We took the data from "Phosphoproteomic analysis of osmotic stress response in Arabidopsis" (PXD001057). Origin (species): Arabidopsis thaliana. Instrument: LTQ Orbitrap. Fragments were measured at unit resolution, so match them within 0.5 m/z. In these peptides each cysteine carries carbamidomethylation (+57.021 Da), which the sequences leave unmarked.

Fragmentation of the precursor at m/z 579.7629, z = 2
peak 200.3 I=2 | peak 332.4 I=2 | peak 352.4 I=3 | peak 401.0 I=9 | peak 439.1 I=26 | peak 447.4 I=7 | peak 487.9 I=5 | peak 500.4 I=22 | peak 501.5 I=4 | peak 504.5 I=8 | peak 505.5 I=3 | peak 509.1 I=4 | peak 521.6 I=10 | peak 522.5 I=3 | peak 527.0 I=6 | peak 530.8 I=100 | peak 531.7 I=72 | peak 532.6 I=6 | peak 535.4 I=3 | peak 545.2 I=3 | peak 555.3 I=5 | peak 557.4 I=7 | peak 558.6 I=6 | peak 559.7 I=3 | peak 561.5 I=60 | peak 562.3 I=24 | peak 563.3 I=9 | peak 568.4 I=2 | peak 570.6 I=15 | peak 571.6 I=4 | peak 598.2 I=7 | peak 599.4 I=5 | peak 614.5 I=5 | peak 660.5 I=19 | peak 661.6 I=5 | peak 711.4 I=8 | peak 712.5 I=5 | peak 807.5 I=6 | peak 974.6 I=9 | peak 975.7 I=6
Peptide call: ALS[Phospho]FVGGN[Deamidated]GGAK (99%)
PTMs: phosphorylation on S3 and deamidation on N8 | Chemical formula: C47H76N13O19P | Calculated monoisotopic mass: 1157.5118 Da
Fragment annotation:
200.3  y2-H2O+
332.4  y4+
352.4  b3+
439.1  y10-H3PO4++
447.4  y5+
487.9  y10++
500.4  b5-H3PO4+
501.5  b5-H3PO4+ isotope
504.5  y6+
505.5  y6+ isotope
530.8  prec-H3PO4++
557.4  b6-H3PO4+
561.5  y7+
562.3  y7+ isotope
614.5  b7-H3PO4+
660.5  y8+
661.6  y8+ isotope
712.5  b7+
807.5  y9+
974.6  y10+
975.7  y10+ isotope